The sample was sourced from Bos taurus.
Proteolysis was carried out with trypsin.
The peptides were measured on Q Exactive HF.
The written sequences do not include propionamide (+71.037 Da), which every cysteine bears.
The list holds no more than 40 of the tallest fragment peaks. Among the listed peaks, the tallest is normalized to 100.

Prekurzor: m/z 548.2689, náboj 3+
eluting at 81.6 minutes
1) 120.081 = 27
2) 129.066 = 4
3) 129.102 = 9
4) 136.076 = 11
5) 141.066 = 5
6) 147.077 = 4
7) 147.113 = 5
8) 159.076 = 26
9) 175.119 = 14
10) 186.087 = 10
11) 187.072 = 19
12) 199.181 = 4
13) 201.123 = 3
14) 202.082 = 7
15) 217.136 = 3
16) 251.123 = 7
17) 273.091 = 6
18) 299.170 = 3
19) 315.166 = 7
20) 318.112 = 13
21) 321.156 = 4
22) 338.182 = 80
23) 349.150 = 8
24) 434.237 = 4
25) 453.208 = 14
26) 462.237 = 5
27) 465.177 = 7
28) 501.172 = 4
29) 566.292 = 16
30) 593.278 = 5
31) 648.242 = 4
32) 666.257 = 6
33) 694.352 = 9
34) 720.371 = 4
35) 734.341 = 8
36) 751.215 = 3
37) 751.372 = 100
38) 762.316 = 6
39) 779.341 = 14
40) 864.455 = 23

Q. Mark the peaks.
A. y_1 +R (175.119), y_2 +Y (338.182), y_3 +D (453.208), y_4 +L (566.292), y_5 +Q (694.352), y_6 +G (751.372), y_7 +I (864.455), b_2 +DA (187.072), b_3 +M (318.112), b_4 +F (465.177), b_6 +SN (666.257), b_7 +L (779.341), y_2-NH3 (321.156), y_6-NH3 (734.341), b_6-H2O (648.242), b_7-NH3 (762.316), a_2 (159.076), internal GQ (186.087), internal SN (202.082), internal IGQ (299.170), internal SNL (315.166), internal FSN (349.150), internal FSNL (462.237), Imm-F (120.081), Imm-Y (136.076)

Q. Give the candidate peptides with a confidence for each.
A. DAMFSNLIGQLDYR - 99%